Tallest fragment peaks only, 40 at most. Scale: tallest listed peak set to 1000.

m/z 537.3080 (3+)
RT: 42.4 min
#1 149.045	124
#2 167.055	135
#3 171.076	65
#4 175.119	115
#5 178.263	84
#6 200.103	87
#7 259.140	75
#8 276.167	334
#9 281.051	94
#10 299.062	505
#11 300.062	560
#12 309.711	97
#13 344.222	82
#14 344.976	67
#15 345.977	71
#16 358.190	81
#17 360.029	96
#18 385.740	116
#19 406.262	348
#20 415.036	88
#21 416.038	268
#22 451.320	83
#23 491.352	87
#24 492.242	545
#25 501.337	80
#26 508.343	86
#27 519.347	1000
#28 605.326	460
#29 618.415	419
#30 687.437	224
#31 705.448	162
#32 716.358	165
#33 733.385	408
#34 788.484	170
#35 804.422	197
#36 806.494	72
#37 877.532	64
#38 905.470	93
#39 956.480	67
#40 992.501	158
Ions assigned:
175.12 y(1)
200.10 internal AQ
259.14 y(2)-NH3
276.17 y(2)
358.19 y(6)-H2O 2+
406.26 b(1)
491.35 a(2)
492.24 y(4)
501.34 b(2)-H2O
519.35 b(2)
605.33 y(5)
618.42 b(3)
687.44 b(4)-H2O
705.45 b(4)
716.36 y(6)-NH3
733.39 y(6)
788.48 b(5)-H2O
804.42 y(7)
806.49 b(5)
877.53 b(6)
905.47 y(8)
992.50 y(9)
Top hit: (+304.21)-TIVSTAQISETR (99%)
Taxon: Mus musculus | Neutral mass: 1608.902 Da | Stretches of unproven order: S9-E10

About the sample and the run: Sample source (organism): Mus musculus. Experimental condition: material: heart. The sample was digested using trypsin. Instrument used: Orbitrap Fusion Lumos. Fragmentation used: HCD.